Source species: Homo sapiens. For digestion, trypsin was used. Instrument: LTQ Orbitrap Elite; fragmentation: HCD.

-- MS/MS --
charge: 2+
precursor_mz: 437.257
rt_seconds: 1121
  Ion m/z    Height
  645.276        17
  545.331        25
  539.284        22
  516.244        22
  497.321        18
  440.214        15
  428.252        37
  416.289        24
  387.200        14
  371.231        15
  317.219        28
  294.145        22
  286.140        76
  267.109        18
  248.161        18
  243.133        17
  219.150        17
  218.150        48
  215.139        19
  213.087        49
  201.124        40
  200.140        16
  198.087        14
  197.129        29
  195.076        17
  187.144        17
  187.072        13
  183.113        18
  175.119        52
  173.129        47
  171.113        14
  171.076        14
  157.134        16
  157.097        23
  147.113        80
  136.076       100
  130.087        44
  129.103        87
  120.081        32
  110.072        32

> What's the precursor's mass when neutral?
872.499 Da = 2 × (m/z − 1.00728).

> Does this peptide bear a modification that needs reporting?
Nope.

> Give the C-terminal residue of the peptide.
K (lysine).

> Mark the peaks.
  147.113 y1 +K
  218.150 y2 +A
  317.219 y3 +V
  416.289 y4 +V
  545.331 y5 +E
  129.103 y1-H2O
  130.087 y1-NH3
  200.140 y2-H2O
  201.124 y2-NH3
  198.087 b2-H2O
  440.214 b4-H2O
  539.284 b5-H2O
  428.252 prec-H2O²⁺

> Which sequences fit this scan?
QSLEVVAK [99%]